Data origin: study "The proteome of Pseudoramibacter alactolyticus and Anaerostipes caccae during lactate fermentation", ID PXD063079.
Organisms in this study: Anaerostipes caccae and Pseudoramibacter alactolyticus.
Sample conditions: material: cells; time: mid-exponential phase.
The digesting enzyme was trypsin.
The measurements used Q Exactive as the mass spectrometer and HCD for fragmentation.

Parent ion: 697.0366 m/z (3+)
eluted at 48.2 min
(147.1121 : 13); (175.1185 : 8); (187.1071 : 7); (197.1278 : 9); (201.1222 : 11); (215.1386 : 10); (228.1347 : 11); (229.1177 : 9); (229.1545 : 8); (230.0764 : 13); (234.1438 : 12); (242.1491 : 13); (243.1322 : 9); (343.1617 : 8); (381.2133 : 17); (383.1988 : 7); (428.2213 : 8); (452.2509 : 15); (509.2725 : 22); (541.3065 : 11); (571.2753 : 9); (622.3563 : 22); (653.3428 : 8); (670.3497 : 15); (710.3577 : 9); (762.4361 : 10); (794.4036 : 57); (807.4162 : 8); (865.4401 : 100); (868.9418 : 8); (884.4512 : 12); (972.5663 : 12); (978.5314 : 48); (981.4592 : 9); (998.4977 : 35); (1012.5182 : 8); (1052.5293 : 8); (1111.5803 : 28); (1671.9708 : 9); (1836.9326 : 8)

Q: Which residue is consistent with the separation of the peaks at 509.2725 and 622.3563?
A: Between the peaks lies a gap of 113.0838, matching leucine or isoleucine (L/I), for which the residue mass is 113.0841.

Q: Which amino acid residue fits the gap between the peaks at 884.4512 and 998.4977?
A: The gap is 114.0465, which matches asparagine (N), residue mass 114.0429.

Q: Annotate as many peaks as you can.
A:
mz,ion
147.1121,y1 +K
234.1438,y2 +S
381.2133,y3 +F
452.2509,y4 +A
509.2725,y5 +G
622.3563,y6 +I
794.4036,y8 +GD
865.4401,y9 +A
978.5314,y10 +I
428.2213,b4
541.3065,b5 +I
670.3497,b6 +E
884.4512,b8 +VD
998.4977,b9 +N
1111.5803,b10 +L
981.4592,b9-NH3
201.1222,internal EV-CO
215.1386,internal IE-CO
228.1347,internal NL
229.1177,internal EV
230.0764,internal DN
242.1491,internal QI
243.1322,internal IE
343.1617,internal DNL

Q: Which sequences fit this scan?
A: GNKQIEVDNLIAGDIGAFSK (confident, 99%)

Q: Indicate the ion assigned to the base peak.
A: The ion y9 gives the peak at m/z 865.4401; it corresponds to the last 9 residues (AGDIGAFSK), charge 1+.

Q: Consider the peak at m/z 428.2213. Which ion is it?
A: The ion at m/z 428.2213 is b4, corresponding to the first 4 residues (GNKQ), charge 1+.

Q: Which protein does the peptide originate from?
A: Elongation factor G (fusA, E6MJ20, Pseudoramibacter alactolyticus), residues 355 to 374.

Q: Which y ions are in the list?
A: y1, y2, y3, y4, y5, y6, y8, y9 and y10.